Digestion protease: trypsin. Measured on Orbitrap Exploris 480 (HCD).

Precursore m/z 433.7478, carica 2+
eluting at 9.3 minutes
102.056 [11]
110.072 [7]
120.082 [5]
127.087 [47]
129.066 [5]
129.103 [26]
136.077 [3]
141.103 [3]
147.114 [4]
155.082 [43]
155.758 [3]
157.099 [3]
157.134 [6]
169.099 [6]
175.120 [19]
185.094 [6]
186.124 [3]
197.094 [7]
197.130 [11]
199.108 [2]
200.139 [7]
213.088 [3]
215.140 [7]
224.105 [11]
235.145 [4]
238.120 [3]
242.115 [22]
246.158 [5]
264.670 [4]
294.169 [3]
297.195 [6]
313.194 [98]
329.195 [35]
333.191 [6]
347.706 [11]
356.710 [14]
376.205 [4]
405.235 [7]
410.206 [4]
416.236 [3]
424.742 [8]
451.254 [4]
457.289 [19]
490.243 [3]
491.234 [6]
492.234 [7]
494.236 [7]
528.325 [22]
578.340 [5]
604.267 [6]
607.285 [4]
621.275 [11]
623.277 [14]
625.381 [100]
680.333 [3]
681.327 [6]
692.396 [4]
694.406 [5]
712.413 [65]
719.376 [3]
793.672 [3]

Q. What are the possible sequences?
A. GPSPAKPGR (confident, 99%)

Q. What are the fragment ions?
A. 127.087: a2, 141.103: internal PA-CO, 155.082: b2, 157.099: internal PS-CO, 169.099: internal PA, 175.120: y1, 185.094: internal PS, 200.139: internal AK, 224.105: b3-H2O, 242.115: b3, 264.670: y5(2+), 297.195: internal PAK, 313.194: y6(2+), 329.195: y3, 347.706: y7-H2O(2+), 356.710: y7(2+), 405.235: y8(2+), 410.206: b5, 424.742: precursor-H2O(2+), 457.289: y4, 528.325: y5, 625.381: y6, 694.406: y7-H2O, 712.413: y7

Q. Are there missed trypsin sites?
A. No, none.

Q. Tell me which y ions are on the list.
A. y1, y3, y4, y5, y6, y7 and y8.

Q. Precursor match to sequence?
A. From the calculated m/z, 433.7458, an error of +4.7 ppm follows.